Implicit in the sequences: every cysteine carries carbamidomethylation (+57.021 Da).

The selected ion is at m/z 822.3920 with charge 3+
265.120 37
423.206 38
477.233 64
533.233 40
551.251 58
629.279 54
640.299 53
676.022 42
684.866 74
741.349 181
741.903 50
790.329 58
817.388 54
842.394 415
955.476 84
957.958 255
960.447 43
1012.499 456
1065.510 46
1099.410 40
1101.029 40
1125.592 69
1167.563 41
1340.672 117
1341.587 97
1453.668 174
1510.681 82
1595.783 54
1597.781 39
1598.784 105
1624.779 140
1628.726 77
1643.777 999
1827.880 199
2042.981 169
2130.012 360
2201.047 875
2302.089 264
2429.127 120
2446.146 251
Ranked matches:
  YTASQSCADDKLLGITTYSADGK: 99%
Molecular formula: C104H165N27O40S
Calculated mass: 2464.1428 Da
Precursor mass error: +4.6 ppm
Intensity explained: 62%
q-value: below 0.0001
Measured neutral mass: 2464.154 Da
Order taken from the database: C7-D10, K11-L12, S19-K23
Interpreted peaks: 477.233 [y(5)], 640.299 [y(6)], 741.349 [y(7)], 842.394 [y(8)], 955.476 [y(9)], 1012.499 [y(10)], 1125.592 [y(11)], 1827.880 [y(17)], 957.958 [y(18)^2], 2042.981 [y(19)], 2130.012 [y(20)], 1065.510 [y(20)^2], 2201.047 [y(21)], 1101.029 [y(21)^2], 2302.089 [y(22)], 265.120 [b(2)], 551.251 [b(5)], 1099.410 [b(10)], 1453.668 [b(13)], 1510.681 [b(14)], 533.233 [b(5)-18]

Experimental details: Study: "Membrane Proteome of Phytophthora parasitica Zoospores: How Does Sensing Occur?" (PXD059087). Derived from Phytophthora nicotianae. Conditions of this sample: material: zoospore flagella membrane fraction; time: zoospore stage; medium: V8 liquid medium, then 2% water agar for 7 days, zoospores released in water; extract: membrane-enriched (Mem-PER), SDS-PAGE gel band in-gel tryptic digest. The proteins had been digested by trypsin. The peptides were measured on timsTOF Pro.